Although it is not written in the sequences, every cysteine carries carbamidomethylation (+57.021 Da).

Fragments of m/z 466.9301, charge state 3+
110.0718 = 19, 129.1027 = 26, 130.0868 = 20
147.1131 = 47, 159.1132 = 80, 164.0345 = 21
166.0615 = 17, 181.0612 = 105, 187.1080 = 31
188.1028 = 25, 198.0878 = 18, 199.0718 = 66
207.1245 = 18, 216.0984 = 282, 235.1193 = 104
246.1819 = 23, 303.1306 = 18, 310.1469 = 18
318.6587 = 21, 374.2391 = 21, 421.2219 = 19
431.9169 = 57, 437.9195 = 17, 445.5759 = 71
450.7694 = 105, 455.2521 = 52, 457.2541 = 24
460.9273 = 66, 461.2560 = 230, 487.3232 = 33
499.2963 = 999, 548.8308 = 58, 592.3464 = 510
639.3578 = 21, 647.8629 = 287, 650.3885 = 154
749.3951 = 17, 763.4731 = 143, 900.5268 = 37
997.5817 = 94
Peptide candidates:
- SQSVPHIYIQVK (near certain)
Chemical formula: C64H103N17O18; Calculated mass: 1397.7667 Da; Intensity explained: 91%; Cleavages seen: 11 of 11; Neutral mass: 1397.768 Da; Residues the ladder does not order: none
Assigned peaks:
110.0718 = 19 [immonium H], 129.1027 = 26 [y1-H2O], 130.0868 = 20 [y1-NH3]
147.1131 = 47 [y1], 159.1132 = 80 [int SV-CO], 164.0345 = 21 [none]
166.0615 = 17 [none], 181.0612 = 105 [none], 187.1080 = 31 [int SV]
188.1028 = 25 [a2], 198.0878 = 18 [b2-H2O], 199.0718 = 66 [b2-NH3]
207.1245 = 18 [int PH-CO], 216.0984 = 282 [b2], 235.1193 = 104 [int PH]
246.1819 = 23 [y2], 303.1306 = 18 [b3], 310.1469 = 18 [b6-NH3^2]
318.6587 = 21 [b6^2], 374.2391 = 21 [y3], 421.2219 = 19 [int SVPH]
431.9169 = 57 [none], 437.9195 = 17 [y11^3], 445.5759 = 71 [none]
450.7694 = 105 [y7^2], 455.2521 = 52 [none], 457.2541 = 24 [none]
460.9273 = 66 [p-H2O^3], 461.2560 = 230 [p-NH3^3], 487.3232 = 33 [y4]
499.2963 = 999 [y8^2], 548.8308 = 58 [y9^2], 592.3464 = 510 [y10^2]
639.3578 = 21 [none], 647.8629 = 287 [y11-NH3^2], 650.3885 = 154 [y5]
749.3951 = 17 [b7], 763.4731 = 143 [y6], 900.5268 = 37 [y7]
997.5817 = 94 [y8]

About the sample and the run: The sample originates from Homo sapiens. Method used for fragmentation: HCD.